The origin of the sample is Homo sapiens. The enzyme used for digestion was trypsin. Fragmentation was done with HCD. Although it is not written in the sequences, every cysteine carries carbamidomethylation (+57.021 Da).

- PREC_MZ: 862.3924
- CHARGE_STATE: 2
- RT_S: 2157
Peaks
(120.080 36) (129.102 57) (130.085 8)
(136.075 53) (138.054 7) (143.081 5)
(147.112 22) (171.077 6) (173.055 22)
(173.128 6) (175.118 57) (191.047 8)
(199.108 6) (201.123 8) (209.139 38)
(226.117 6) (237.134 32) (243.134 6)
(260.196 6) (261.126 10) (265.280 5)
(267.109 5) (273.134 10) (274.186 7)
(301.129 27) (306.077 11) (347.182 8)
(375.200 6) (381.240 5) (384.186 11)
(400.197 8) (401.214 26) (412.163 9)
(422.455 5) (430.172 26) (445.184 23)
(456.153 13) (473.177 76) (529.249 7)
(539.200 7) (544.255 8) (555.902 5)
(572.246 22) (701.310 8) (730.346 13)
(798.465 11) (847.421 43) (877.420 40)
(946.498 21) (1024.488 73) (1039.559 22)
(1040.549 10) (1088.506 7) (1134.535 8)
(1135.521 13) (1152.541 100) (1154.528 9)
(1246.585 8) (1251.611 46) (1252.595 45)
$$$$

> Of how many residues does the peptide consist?
The peptide is 13 residues long.

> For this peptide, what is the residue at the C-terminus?
It is arginine (R).

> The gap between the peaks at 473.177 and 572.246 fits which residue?
The residue matching the gap of 99.069 is valine (V), residue mass 99.068.

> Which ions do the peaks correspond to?
120.080 imm F, 136.075 imm Y, 173.055 b_1, 175.118 y_1, 209.139 int HV-CO, 226.117 int QP, 237.134 int HV, 273.134 int YH-CO, 301.129 int YH, 375.200 int VQF, 384.186 y_3-NH3, 400.197 int YHV, 401.214 y_3, 445.184 a_3, 473.177 b_3, 572.246 b_4, 730.346 y_6, 877.420 y_7, 1024.488 y_8, 1134.535 y_9-H2O, 1135.521 y_9-NH3, 1152.541 y_9, 1251.611 y_10

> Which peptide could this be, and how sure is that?
[Carbamyl]-EYHVQFFSNQPER
Probability correct: 0.99

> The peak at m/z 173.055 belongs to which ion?
Ion: b_1. m/z: 173.055. Corresponds to the first residue (E), charge 1+.